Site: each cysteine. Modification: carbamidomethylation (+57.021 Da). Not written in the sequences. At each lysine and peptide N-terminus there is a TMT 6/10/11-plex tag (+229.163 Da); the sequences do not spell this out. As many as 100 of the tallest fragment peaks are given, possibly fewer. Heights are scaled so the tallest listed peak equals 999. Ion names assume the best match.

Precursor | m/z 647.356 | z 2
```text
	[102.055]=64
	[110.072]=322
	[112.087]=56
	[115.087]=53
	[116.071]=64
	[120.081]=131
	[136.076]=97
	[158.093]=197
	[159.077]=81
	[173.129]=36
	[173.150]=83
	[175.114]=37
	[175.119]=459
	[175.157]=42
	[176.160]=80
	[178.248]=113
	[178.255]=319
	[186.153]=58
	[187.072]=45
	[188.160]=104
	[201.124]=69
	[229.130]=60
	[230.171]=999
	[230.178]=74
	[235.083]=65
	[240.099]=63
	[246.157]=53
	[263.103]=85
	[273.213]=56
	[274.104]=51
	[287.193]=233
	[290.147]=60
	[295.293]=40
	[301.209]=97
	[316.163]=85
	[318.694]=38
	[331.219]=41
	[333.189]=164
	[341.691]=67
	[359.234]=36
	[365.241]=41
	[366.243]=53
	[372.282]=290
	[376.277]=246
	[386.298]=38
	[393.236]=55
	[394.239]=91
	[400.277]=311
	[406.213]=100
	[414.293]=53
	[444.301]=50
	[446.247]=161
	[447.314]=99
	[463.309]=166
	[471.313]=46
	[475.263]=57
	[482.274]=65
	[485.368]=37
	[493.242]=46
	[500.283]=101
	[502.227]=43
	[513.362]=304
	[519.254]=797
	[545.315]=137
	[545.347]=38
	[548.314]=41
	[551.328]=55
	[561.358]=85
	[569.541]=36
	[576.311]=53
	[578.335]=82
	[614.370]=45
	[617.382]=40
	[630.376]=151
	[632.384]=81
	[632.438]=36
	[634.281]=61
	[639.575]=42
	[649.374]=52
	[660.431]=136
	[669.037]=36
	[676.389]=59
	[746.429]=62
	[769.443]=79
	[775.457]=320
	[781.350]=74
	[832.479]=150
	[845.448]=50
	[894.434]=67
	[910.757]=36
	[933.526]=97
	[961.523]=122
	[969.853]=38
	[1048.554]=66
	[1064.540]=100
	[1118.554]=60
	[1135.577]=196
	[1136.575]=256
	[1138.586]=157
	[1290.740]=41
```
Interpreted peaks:
230.171: tag ion
519.254: y5+
175.119: y1+
775.457: b5+
400.277: b2+
513.362: b3+
372.282: a2+
287.193: b1+
158.093: y1-NH3+
333.189: y3+
832.479: b6+
660.431: b4+
120.081: imm. F
961.523: b7+
933.526: a7+
316.163: y3-NH3+
781.350: y7+
894.434: y8+
1048.554: b8+
102.055: imm. E
634.281: y6+
229.130: y2-NH3+
112.087: imm. R-NH3
246.157: y2+
274.104: int GES
502.227: y5-NH3+
485.368: a3+
632.438: a4+
Suggested sequence: GIIFDGESAR, 99%
Chemical formula: C54[13C]4H93N14[15N]O18
Monoisotopic mass: 1292.6928 Da
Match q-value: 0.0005
Taxon: Desulfitobacterium hafniense
Observed mass: 1292.697 Da

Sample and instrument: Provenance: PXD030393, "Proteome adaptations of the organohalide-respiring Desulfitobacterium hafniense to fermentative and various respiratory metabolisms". The sample material stems from Desulfitobacterium hafniense DCB-2. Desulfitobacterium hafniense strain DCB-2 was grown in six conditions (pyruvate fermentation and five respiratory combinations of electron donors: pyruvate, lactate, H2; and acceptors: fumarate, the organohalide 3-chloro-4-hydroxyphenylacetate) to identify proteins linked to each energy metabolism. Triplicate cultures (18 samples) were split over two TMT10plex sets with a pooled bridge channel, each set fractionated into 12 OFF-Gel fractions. Recorded for this sample: strain: DCB-2; material: cells; extract: OFF-Gel peptide fraction; fraction: 02. The digesting enzyme was trypsin. Mass spectrometer: Orbitrap Fusion Lumos. Fragmentation method: HCD.